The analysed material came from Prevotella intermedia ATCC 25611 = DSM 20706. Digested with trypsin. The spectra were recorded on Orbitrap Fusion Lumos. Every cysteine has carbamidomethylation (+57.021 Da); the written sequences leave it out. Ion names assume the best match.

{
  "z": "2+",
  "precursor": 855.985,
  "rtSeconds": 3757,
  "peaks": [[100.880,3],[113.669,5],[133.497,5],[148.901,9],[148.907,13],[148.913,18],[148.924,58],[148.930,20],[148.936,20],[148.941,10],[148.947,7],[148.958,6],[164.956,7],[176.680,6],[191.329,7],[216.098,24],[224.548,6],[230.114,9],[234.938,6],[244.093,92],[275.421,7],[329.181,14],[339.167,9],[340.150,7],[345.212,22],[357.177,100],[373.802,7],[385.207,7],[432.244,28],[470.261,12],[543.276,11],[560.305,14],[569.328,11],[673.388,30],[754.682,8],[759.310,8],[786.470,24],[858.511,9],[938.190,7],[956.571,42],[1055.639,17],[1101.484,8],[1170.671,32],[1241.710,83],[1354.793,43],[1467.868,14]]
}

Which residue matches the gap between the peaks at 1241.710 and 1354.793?
Between the peaks lies a gap of 113.083, matching leucine or isoleucine (L/I), for which the residue mass is 113.084.

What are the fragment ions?
345.212 [y3 +PTK]; 432.244 [y4 +S]; 560.305 [y5 +Q]; 673.388 [y6 +L]; 786.470 [y7 +L]; 956.571 [y9 +VA]; 1055.639 [y10 +V]; 1170.671 [y11 +D]; 1241.710 [y12 +A]; 1354.793 [y13 +I]; 1467.868 [y14 +L]; 244.093 [b2 +NE]; 357.177 [b3 +L]; 470.261 [b4 +I]; 543.276 [y5-NH3]; 339.167 [b3-H2O]; 340.150 [b3-NH3]; 216.098 [a2]; 329.181 [a3]; 385.207 [internal ADVV]

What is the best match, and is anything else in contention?
NELIADVVALLQSPTK
Posterior probability: 99%

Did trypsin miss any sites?
Zero missed sites.

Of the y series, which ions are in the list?
y3, y4, y5, y6, y7, y9, y10, y11, y12, y13 and y14.

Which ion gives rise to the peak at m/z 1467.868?
The m/z 1467.868 peak is y14, meaning the last 14 residues (LIADVVALLQSPTK), charge 1+.

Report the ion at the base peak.
m/z 357.177 is b3: the first 3 residues (NEL), charge 1+.